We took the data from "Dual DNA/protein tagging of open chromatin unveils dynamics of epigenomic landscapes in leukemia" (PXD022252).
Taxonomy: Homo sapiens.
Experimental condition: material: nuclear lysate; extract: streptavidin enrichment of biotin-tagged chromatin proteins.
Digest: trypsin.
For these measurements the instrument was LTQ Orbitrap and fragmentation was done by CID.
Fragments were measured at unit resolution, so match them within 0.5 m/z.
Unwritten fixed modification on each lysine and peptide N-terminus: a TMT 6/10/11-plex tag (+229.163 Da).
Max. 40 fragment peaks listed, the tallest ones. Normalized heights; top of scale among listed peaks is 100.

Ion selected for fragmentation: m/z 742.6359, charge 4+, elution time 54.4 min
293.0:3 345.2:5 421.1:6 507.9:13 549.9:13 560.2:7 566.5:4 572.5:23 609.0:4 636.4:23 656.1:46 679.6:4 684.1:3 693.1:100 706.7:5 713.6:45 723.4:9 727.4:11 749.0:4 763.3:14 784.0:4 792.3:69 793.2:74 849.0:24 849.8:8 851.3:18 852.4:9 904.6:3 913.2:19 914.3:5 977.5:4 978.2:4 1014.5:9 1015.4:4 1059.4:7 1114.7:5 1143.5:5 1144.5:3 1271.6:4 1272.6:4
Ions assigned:
345.2: y3
507.9: b6++
549.9: y8++
560.2: b3
572.5: b7++
609.0: y15+++
636.4: b8++
656.1: y10++
693.1: b9++
713.6: y11++
723.4: b4 or y7-H2O
763.3: b11-H2O++ or b11-NH3++
792.3: y13++
849.0: y14++
851.3: b5
852.4: b5 iso1
913.2: y15++
977.5: y16++
1014.5: b6
1015.4: b6 iso1
1143.5: b7
1144.5: b7 iso1
1271.6: b8
1272.6: b8 iso1
Ranking:
  MQAYQYEQISADPDKPLADGIR	99%
Modifications: only the fixed ones
Calculated mass: 2966.5214 Da
Explained intensity: 76%
Cleavages seen: 10 of 21
Protein: Transcription elongation factor SPT6 (SUPT6H, Q7KZ85)